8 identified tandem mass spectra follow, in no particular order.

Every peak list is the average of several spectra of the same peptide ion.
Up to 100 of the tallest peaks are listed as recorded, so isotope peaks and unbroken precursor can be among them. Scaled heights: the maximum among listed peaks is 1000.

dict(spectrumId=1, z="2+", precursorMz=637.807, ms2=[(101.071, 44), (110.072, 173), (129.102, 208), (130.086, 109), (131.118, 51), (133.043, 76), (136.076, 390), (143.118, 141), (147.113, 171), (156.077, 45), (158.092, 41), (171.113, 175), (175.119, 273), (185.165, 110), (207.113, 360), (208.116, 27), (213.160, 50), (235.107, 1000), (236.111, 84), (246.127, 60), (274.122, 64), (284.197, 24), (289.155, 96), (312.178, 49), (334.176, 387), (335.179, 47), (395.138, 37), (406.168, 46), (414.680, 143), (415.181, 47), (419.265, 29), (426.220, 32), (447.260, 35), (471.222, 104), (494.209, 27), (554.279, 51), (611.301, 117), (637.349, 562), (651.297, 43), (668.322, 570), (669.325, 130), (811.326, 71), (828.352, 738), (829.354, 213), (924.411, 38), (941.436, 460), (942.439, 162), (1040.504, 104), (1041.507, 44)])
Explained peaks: 175.119 (y1), 312.178 (y2), 426.220 (y3), 554.279 (y5), 611.301 (y6), 668.322 (y7), 828.352 (y8), 414.680 (y8²⁺), 941.436 (y9), 471.222 (y9²⁺), 1040.504 (y10), 235.107 (b2), 334.176 (b3), 447.260 (b4), 158.092 (y1-NH3), 651.297 (y7-NH3), 811.326 (y8-NH3), 406.168 (y8-NH3²⁺), 924.411 (y9-NH3), 207.113 (a2), 419.265 (a4), 143.118 (int AV-CO), 171.113 (int AV), 185.165 (int VL-CO), 213.160 (int VL), 246.127 (int LC(cam)-CO), 274.122 (int LC(cam)), 284.197 (int AVL), 110.072 (imm. H), 133.043 (imm. C(cam)), 136.076 (imm. Y), 208.116 (a2 isotope), 236.111 (b2 isotope), 335.179 (b3 isotope), 415.181 (y8²⁺ isotope), 669.325 (y7 isotope), 829.354 (y8 isotope), 942.439 (y9 isotope), 1041.507 (y10 isotope)
Interpretation: YAVLC(cam)GGGANHR (99%)
Theoretical neutral mass: 1273.5986 Da
Cleavages seen: 9 of 11
Organism: Escherichia coli
Order not fixed by the main ion series: Y1-A2, G8-A9

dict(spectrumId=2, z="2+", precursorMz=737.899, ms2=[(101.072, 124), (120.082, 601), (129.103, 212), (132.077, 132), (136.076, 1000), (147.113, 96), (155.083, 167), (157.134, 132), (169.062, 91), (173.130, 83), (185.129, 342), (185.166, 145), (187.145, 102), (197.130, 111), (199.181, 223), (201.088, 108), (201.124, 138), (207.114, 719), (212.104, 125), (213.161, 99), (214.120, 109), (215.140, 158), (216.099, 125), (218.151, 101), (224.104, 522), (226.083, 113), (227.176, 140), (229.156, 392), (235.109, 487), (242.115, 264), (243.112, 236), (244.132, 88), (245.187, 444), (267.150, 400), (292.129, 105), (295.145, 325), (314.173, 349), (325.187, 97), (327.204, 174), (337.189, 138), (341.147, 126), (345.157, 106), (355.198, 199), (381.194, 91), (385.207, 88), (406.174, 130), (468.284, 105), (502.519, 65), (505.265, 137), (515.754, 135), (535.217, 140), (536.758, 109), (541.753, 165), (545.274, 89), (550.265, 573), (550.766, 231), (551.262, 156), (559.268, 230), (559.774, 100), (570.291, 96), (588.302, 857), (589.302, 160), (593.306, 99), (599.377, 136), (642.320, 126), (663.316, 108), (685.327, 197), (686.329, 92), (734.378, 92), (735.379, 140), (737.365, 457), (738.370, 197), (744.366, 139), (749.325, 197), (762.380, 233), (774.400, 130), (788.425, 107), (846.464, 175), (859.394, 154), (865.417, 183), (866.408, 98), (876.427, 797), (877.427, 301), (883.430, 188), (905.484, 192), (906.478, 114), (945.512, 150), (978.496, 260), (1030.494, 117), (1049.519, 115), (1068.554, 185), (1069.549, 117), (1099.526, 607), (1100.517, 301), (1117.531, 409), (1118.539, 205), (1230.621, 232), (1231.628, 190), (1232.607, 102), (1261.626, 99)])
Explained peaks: 245.187 (y2), 599.377 (y6), 235.109 (b2), 292.129 (b3), 535.217 (b5), 663.316 (b6), 762.380 (b7), 876.427 (b8), 1030.494 (b10), 515.754 (b10²⁺), 1117.531 (b11), 559.268 (b11²⁺), 1230.621 (b12), 227.176 (y2-H2O), 744.366 (b7-H2O), 859.394 (b8-NH3), 1099.526 (b11-H2O), 550.265 (b11-H2O²⁺), 207.114 (a2), 734.378 (a7), 224.104 (int PGS-H2O), 242.115 (int PGS), 355.198 (int PGSI), 468.284 (int PGSII), 101.072 (imm. Q), 136.076 (imm. Y), 550.766 (b11-H2O²⁺ isotope), 551.262 (b11-H2O²⁺ 2nd isotope), 559.774 (b11²⁺ isotope), 877.427 (b8 isotope), 1100.517 (b11-H2O isotope), 1118.539 (b11 isotope), 1231.628 (b12 isotope)
Interpretation: YAGQDKVNPGSIIL (99%)
Theoretical neutral mass: 1473.7827 Da
Cleavages seen: 9 of 13
Organism: Escherichia coli
Order not fixed by the main ion series: Y1-A2, Q4-D5, P9-G10

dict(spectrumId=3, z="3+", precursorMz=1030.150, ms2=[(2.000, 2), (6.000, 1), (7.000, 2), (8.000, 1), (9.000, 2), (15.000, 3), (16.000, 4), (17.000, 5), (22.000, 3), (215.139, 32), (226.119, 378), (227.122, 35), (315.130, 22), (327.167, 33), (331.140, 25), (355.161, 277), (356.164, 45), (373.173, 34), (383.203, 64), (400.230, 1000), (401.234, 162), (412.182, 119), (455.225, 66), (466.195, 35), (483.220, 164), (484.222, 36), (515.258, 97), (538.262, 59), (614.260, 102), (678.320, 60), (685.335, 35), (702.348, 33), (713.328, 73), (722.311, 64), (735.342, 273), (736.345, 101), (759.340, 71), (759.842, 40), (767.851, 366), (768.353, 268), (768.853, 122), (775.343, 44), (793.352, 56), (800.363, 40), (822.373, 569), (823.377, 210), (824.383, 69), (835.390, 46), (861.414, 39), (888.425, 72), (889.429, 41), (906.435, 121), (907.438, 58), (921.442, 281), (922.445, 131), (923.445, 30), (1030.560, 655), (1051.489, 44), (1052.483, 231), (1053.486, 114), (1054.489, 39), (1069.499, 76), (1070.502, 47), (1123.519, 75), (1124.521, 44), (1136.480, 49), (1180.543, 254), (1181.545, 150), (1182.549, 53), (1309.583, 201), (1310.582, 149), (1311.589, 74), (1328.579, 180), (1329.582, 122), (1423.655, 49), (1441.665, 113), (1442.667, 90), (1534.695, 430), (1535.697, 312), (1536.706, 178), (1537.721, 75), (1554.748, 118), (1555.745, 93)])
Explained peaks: 400.230 (y3), 515.258 (y4), 678.320 (y5), 735.342 (y6), 822.373 (y7), 921.442 (y8), 1052.483 (y9), 1123.519 (y10), 1180.543 (y11), 1309.583 (y12), 1534.695 (y14), 767.851 (y14²⁺), 331.140 (b3), 722.311 (b6), 793.352 (b7), 906.435 (b8), 1069.499 (b9), 1328.579 (b12), 1441.665 (b13), 1554.748 (b14), 383.203 (y3-NH3), 759.340 (y14-NH3²⁺), 775.343 (b7-H2O), 888.425 (b8-H2O), 1051.489 (b9-H2O), 1423.655 (b13-H2O), 226.119 (int PQ), 315.130 (int QEG), 355.161 (int PQE), 373.173 (int GSDI), 412.182 (int PQEG), 483.220 (int PQEGA), 614.260 (int PQEGAM), 227.122 (int PQ isotope), 356.164 (int PQE isotope), 401.234 (y3 isotope), 484.222 (int PQEGA isotope), 736.345 (y6 isotope), 759.842 (y14-NH3²⁺ isotope), 768.353 (y14²⁺ isotope), 768.853 (y14²⁺ 2nd isotope), 823.377 (y7 isotope), 824.383 (y7 2nd isotope), 889.429 (b8-H2O isotope), 907.438 (b8 isotope), 922.445 (y8 isotope), 923.445 (y8 2nd isotope), 1053.486 (y9 isotope), 1054.489 (y9 2nd isotope), 1070.502 (b9 isotope), 1124.521 (y10 isotope), 1181.545 (y11 isotope), 1182.549 (y11 2nd isotope), 1310.582 (y12 isotope), 1311.589 (y12 2nd isotope), 1329.582 (b12 isotope), 1442.667 (b13 isotope), 1535.697 (y14 isotope), 1536.706 (y14 2nd isotope), 1537.721 (y14 3rd isotope), 1555.745 (b14 isotope)
Interpretation: WGSLYDALYGSDIIPQEGAMVSGYDPQR (99%)
Theoretical neutral mass: 3087.4284 Da
Cleavages seen: 18 of 27
Organism: Escherichia coli
Order not fixed by the main ion series: W1-S3, L4-D6, G10-D12, P15-Q16, P26-R28

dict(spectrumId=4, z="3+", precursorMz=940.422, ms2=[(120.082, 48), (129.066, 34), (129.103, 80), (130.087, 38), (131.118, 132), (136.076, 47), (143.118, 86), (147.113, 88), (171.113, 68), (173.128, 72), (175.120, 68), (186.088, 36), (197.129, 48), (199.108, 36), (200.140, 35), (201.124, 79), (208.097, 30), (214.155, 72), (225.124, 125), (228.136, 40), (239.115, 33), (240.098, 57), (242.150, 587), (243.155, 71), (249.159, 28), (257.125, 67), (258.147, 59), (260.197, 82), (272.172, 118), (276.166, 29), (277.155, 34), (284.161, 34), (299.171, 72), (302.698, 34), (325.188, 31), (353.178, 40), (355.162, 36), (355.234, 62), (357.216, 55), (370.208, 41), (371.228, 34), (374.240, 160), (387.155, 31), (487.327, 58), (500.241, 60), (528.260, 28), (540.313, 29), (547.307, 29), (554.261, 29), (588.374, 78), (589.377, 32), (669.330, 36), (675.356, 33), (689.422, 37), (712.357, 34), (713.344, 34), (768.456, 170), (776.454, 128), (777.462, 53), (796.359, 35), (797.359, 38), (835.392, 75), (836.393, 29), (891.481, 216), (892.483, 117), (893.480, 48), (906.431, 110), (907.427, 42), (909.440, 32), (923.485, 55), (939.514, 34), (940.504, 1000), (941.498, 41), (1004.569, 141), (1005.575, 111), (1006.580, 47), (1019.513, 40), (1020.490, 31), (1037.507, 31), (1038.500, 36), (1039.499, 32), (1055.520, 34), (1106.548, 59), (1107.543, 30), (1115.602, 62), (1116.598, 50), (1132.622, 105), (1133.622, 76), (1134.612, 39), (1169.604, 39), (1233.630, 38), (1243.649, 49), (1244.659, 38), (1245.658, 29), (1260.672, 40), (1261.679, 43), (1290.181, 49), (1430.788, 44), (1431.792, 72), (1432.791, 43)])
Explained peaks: 175.120 (y1), 547.307 (y4), 675.356 (y5), 835.392 (y6), 906.431 (y7), 1019.513 (y8), 1106.548 (y9), 277.155 (b2), 249.159 (a2), 120.082 (imm. F), 136.076 (imm. Y), 836.393 (y6 isotope), 907.427 (y7 isotope), 1107.543 (y9 isotope)
Interpretation: YLLFC(cam)MEN(deam)SAEPEQSLAC(cam)QC(cam)LVR (90%)
Theoretical neutral mass: 2818.2434 Da
Cleavages seen: 8 of 22
Order not fixed by the main ion series: Y1-L2, L3-Q14, C20-V22

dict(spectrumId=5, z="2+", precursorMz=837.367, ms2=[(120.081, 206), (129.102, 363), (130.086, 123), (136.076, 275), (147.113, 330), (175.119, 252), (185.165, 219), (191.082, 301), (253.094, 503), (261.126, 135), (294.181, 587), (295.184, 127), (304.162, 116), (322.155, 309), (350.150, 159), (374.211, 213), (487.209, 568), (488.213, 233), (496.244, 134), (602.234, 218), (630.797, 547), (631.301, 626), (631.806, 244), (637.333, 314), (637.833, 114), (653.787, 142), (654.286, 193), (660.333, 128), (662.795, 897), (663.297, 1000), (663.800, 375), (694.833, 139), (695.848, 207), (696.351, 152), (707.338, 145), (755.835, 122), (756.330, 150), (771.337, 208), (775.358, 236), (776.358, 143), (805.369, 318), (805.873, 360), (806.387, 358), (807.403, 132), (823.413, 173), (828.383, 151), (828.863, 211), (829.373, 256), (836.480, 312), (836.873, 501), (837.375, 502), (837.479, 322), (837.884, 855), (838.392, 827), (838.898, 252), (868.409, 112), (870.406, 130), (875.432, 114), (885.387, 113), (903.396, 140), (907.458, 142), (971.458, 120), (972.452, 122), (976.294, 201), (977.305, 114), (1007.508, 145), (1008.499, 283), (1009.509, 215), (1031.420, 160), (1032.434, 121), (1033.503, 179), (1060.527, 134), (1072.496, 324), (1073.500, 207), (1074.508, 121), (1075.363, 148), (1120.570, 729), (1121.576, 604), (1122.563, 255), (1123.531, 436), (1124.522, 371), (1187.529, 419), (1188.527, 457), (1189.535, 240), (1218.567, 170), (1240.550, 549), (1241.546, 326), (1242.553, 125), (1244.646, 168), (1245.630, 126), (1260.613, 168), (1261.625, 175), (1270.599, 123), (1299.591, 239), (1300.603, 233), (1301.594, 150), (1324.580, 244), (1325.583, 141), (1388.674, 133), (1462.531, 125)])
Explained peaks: 147.113 (y1), 294.181 (y2), 496.244 (y4), 771.337 (y6), 870.406 (y7), 971.458 (y8), 1072.496 (y9), 1187.529 (y10), 1324.580 (y11), 662.795 (y11²⁺), 755.835 (y12²⁺), 350.150 (b2), 487.209 (b3), 602.234 (b4), 903.396 (b7), 129.102 (y1-H2O), 130.086 (y1-NH3), 707.338 (y6-CH4SO), 907.458 (y8-CH4SO), 1008.499 (y9-CH4SO), 1123.531 (y10-CH4SO), 630.797 (y11-CH4SO²⁺), 653.787 (y11-H2O²⁺), 654.286 (y11-NH3²⁺), 885.387 (b7-H2O), 322.155 (a2), 805.369 (precursor-CH4SO²⁺), 828.863 (precursor-NH3²⁺), 837.375 (precursor²⁺), 120.081 (imm. F), 136.076 (imm. Y), 295.184 (y2 isotope), 488.213 (b3 isotope), 631.301 (y11-CH4SO²⁺ isotope), 631.806 (y11-CH4SO²⁺ 2nd isotope), 663.297 (y11²⁺ isotope), 663.800 (y11²⁺ 2nd isotope), 756.330 (y12²⁺ isotope), 805.873 (precursor-CH4SO²⁺ isotope), 806.387 (precursor-CH4SO²⁺ 2nd isotope), 829.373 (precursor-NH3²⁺ isotope), 837.884 (precursor²⁺ isotope), 838.392 (precursor²⁺ 2nd isotope), 838.898 (precursor²⁺ 3rd isotope), 972.452 (y8 isotope), 1009.509 (y9-CH4SO isotope), 1073.500 (y9 isotope), 1074.508 (y9 2nd isotope), 1124.522 (y10-CH4SO isotope), 1188.527 (y10 isotope), 1189.535 (y10 2nd isotope), 1325.583 (y11 isotope)
Interpretation: YWHDTTVQM(ox)SDFK (99%)
Theoretical neutral mass: 1672.7192 Da
Cleavages seen: 10 of 12
Organism: Escherichia coli
Order not fixed by the main ion series: Q8-M9, S10-D11

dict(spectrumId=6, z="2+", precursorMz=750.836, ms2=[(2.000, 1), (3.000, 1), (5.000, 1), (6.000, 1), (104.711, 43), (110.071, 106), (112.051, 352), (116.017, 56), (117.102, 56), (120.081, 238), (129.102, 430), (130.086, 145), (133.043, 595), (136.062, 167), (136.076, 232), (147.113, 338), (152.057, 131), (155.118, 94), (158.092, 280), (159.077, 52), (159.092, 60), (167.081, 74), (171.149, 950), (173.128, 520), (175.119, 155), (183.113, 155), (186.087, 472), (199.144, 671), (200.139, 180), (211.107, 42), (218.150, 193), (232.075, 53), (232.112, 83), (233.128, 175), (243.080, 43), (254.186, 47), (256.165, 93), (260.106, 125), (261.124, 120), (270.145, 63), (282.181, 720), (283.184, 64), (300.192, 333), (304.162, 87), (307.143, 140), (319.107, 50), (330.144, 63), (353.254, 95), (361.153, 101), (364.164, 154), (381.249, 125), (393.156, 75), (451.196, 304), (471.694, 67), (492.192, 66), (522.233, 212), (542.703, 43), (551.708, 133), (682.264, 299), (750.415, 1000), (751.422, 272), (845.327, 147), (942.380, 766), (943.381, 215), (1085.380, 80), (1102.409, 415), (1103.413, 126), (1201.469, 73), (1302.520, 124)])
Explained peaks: 147.113 (y1), 307.143 (y2), 364.164 (y3), 451.196 (y4), 522.233 (y5), 682.264 (y6), 845.327 (y7), 942.380 (y8), 471.694 (y8²⁺), 1102.409 (y9), 551.708 (y9²⁺), 1201.469 (y10), 1302.520 (y11), 199.144 (b2), 300.192 (b3), 129.102 (y1-H2O), 130.086 (y1-NH3), 1085.380 (y9-NH3), 542.703 (y9-H2O²⁺), 282.181 (b3-H2O), 381.249 (b4-H2O), 171.149 (a2), 159.077 (int AS), 232.075 (int C(cam)A), 232.112 (int VC(cam)-CO), 233.128 (int PY-CO), 260.106 (int VC(cam)), 261.124 (int PY), 319.107 (int C(cam)AS), 361.153 (int TVC(cam)), 492.192 (int PYC(cam)A), 133.043 (imm. C(cam)), 136.076 (imm. Y), 283.184 (b3-H2O isotope), 943.381 (y8 isotope), 1103.413 (y9 isotope)
Interpretation: VVTVC(cam)PYC(cam)ASGC(cam)K (99%)
Theoretical neutral mass: 1499.6571 Da
Cleavages seen: 11 of 12
Organism: Escherichia coli
Order not fixed by the main ion series: none

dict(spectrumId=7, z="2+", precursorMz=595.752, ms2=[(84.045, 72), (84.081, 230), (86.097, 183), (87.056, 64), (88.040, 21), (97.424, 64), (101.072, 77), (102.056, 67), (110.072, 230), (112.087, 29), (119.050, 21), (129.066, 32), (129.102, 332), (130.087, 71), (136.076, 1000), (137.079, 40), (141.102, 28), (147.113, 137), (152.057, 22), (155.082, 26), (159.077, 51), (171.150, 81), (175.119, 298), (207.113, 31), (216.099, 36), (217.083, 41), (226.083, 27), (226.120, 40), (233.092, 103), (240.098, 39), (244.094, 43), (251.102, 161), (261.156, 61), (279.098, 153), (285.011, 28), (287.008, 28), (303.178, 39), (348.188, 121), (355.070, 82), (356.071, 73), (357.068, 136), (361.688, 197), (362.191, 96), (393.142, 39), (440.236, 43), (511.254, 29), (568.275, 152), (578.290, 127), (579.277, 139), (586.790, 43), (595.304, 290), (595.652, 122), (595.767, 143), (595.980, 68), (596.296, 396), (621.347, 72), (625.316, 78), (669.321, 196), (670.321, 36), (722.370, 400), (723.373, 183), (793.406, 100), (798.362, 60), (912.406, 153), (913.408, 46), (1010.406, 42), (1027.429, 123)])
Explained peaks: 147.113 (y1), 261.156 (y2), 348.188 (y3), 511.254 (y4), 568.275 (y5), 669.321 (y6), 798.362 (y7), 912.406 (y8), 1027.429 (y9), 279.098 (b2), 393.142 (b3), 129.102 (y1-H2O), 130.087 (y1-NH3), 1010.406 (y9-NH3), 251.102 (a2), 84.045 (imm. E-H2O), 84.081 (imm. K-NH3), 87.056 (imm. N), 88.040 (imm. D), 102.056 (imm. E), 136.076 (imm. Y), 137.079 (imm. Y isotope), 670.321 (y6 isotope), 913.408 (y8 isotope)
Interpretation: YDNETGYSNK (99%)
Theoretical neutral mass: 1189.4887 Da
Cleavages seen: 9 of 9
Organism: Escherichia coli
Order not fixed by the main ion series: none

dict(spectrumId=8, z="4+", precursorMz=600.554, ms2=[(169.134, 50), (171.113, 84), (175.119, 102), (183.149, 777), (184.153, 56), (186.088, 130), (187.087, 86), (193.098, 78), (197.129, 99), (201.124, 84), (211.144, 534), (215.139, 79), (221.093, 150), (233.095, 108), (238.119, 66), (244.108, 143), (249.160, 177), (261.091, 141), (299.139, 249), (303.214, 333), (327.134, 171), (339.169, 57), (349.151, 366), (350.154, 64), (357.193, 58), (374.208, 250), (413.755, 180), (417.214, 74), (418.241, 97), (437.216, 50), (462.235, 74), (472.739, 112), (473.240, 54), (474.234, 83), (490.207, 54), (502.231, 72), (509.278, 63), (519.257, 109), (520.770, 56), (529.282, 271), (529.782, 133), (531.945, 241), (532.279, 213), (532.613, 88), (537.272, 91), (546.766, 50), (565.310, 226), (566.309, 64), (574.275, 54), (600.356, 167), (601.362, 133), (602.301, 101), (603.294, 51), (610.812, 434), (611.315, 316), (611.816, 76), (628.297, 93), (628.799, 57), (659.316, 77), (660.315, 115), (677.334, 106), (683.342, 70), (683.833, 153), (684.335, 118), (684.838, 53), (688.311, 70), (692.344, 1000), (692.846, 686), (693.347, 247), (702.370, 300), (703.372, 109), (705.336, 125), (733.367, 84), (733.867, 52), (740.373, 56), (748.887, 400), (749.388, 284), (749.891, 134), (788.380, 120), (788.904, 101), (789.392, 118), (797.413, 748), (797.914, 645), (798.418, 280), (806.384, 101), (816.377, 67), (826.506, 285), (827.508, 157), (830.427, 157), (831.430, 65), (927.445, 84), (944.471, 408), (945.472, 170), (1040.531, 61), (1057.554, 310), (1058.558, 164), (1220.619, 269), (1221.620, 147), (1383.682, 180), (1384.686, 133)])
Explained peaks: 303.214 (y2), 418.241 (y3), 565.310 (y4), 702.370 (y5), 830.427 (y6), 944.471 (y7), 472.739 (y7²⁺), 1057.554 (y8), 529.282 (y8²⁺), 1220.619 (y9), 610.812 (y9²⁺), 1383.682 (y10), 692.344 (y10²⁺), 748.887 (y11²⁺), 797.413 (y12²⁺), 531.945 (y12³⁺), 221.093 (b2), 349.151 (b3), 462.235 (b4), 519.257 (b5), 705.336 (b6), 806.384 (b7), 927.445 (y7-NH3), 1040.531 (y8-NH3), 520.770 (y8-NH3²⁺), 602.301 (y9-NH3²⁺), 683.342 (y10-H2O²⁺), 683.833 (y10-NH3²⁺), 740.373 (y11-NH3²⁺), 788.904 (y12-NH3²⁺), 502.231 (b5-NH3), 688.311 (b6-NH3), 788.380 (b7-H2O), 193.098 (a2), 677.334 (a6), 171.113 (int LG), 183.149 (int PL-CO), 186.088 (int GQ), 211.144 (int PL), 244.108 (int GW), 299.139 (int YY-CO), 327.134 (int YY), 357.193 (int LGW), 374.208 (int PLY), 537.272 (int PLYY), 184.153 (int PL-CO isotope), 350.154 (b3 isotope), 473.240 (y7²⁺ isotope), 529.782 (y8²⁺ isotope), 532.279 (y12³⁺ isotope), 532.613 (y12³⁺ 2nd isotope), 566.309 (y4 isotope), 611.315 (y9²⁺ isotope), 611.816 (y9²⁺ 2nd isotope), 684.335 (y10-NH3²⁺ isotope), 684.838 (y10-NH3²⁺ 2nd isotope), 692.846 (y10²⁺ isotope), 693.347 (y10²⁺ 2nd isotope), 703.372 (y5 isotope), 749.388 (y11²⁺ isotope), 749.891 (y11²⁺ 2nd isotope), 789.392 (b7-H2O isotope), 797.914 (y12²⁺ isotope), 798.418 (y12²⁺ 2nd isotope), 831.430 (y6 isotope), 945.472 (y7 isotope), 1058.558 (y8 isotope), 1221.620 (y9 isotope), 1384.686 (y10 isotope)
Interpretation: YGQLGWTPLYYLNQHFDRK (99%)
Theoretical neutral mass: 2398.1859 Da
Cleavages seen: 16 of 18
Organism: Escherichia coli
Order not fixed by the main ion series: Y1-G2, R18-K19

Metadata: The sample analysed here came from Escherichia coli. The experiment used HCD for fragmentation.